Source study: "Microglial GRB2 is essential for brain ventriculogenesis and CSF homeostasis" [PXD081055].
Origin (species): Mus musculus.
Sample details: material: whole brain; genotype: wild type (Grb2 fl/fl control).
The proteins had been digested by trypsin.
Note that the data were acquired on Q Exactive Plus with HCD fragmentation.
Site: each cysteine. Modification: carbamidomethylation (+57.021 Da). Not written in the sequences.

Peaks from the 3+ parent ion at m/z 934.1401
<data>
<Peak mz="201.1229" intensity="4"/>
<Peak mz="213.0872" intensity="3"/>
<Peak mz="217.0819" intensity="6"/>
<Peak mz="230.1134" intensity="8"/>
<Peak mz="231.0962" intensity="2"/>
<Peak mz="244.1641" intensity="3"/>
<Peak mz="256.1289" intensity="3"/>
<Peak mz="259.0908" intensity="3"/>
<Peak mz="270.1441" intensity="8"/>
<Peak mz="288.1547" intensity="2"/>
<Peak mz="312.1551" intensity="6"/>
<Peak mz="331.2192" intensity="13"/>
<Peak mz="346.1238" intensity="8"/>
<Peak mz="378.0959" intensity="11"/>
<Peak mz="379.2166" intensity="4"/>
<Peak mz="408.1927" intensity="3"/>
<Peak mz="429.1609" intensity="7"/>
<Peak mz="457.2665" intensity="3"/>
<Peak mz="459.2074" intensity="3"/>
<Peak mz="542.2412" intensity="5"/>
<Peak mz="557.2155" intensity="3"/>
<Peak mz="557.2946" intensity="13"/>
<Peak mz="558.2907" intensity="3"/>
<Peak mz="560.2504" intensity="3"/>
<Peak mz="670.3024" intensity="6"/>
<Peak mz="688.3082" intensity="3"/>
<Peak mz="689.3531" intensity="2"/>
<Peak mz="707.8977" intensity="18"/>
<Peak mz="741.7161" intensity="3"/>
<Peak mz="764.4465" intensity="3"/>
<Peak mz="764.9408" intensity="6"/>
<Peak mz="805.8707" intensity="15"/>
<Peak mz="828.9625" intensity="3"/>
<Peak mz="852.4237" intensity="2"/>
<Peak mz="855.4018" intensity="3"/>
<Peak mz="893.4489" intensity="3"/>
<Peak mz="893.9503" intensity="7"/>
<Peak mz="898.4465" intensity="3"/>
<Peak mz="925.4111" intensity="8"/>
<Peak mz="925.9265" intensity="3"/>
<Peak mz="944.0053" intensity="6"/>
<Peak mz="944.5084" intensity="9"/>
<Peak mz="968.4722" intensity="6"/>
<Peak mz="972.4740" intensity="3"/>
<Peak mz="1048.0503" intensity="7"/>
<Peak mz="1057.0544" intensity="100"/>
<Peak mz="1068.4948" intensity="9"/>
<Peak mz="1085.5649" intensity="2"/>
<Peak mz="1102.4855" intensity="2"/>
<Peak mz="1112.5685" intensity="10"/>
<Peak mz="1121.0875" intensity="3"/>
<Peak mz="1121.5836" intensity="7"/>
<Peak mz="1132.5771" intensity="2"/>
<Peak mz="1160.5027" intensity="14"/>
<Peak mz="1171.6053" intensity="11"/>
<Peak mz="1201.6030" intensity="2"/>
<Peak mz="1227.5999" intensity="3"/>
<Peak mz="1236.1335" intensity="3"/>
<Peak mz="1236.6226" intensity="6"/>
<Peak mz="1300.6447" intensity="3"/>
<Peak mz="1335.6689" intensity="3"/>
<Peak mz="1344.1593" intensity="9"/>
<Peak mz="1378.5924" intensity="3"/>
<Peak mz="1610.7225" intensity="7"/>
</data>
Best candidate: ISEETQPETEELPPVAHGVPITDRR
Assignment confidence: very strong
PTMs: none; Precursor mass error: -1.9 ppm; Intensity explained: 62%; Backbone bonds with an ion: 13 of 24; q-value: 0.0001; Taxon: Mus musculus
Fragment annotation: 201.1229 b2, 213.0872 int. ET-H2O, 217.0819 int. SE, 230.1134 int. TQ, 231.0962 int. ET, 259.0908 int. EE, 312.1551 b3-H2O, 331.2192 y2, 346.1238 int. SEE, 379.2166 y6^2+, 457.2665 y8^2+, 459.2074 b4, 542.2412 b5-H2O, 560.2504 b5, 670.3024 b6-H2O, 688.3082 b6, 707.8977 y13^2+, 764.4465 y14^2+, 828.9625 y15^2+, 944.0053 y17^2+, 944.5084 y17^2+ isotope, 1048.0503 y19-H2O^2+, 1057.0544 y19^2+, 1112.5685 y20-NH3^2+, 1121.0875 y20^2+, 1121.5836 y20^2+ isotope, 1171.6053 y21^2+, 1227.5999 y22-NH3^2+, 1236.1335 y22^2+, 1300.6447 y23^2+, 1335.6689 y24-NH3^2+, 1344.1593 y24^2+